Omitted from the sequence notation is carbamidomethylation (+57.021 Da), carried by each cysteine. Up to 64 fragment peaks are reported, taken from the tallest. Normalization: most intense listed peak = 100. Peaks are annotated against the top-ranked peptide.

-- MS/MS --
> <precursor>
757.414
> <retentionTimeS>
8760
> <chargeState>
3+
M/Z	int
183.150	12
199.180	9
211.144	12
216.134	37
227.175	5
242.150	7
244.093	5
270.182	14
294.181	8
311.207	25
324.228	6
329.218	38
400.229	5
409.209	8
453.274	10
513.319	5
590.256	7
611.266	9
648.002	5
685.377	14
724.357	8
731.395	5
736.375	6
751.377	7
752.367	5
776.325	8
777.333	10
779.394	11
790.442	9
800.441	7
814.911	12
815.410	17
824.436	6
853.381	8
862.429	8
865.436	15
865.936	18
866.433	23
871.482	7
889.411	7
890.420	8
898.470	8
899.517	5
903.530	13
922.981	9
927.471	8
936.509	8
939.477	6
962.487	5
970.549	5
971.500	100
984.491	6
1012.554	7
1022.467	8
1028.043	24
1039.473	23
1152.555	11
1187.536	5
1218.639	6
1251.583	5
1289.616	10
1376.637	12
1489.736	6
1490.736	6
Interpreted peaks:
y3 409.209
y5 611.266
y6 724.357
y8 1039.473
y9 1152.555
y10 1289.616
y11 1376.637
y12 1489.736
y14++ 866.433
y15++ 922.981
y16++ 971.500
y16+++ 648.002
y17++ 1028.043
b2 216.134
b3 329.218
b5++ 270.182
y16-H2O++ 962.487
b3-H2O 311.207
internal LP-CO 183.150
internal IL-CO 199.180
internal LP 211.144
internal IL 227.175
internal LPI 324.228
internal PILE 453.274
y12 iso1 1490.736
Best match: SKLPILELSHIWELSDFDK (high)
Mods: none
Elemental formula: C106H164N24O31
Matched intensity: 57%
Bonds covered: 12 of 18
From protein: RalBP1-associated Eps domain-containing protein 1 (REPS1, Q96D71)
Position in protein: 316-334
Protein's organism: Homo sapiens
Precursor neutral mass: 2269.220 Da
Residues the ladder does not order: S1-K2, L6-E7, W12-E13, S15-D16, F17-K19

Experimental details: Organism: Homo sapiens. The sample: run type: fraction series; material: cell lysate tryptic digest; method: 2D SCX-RP UHPLC-MS/MS, long gradients; fraction: SCX 100 mM salt step. The peptides come from proteins digested with trypsin. Fragmented by HCD.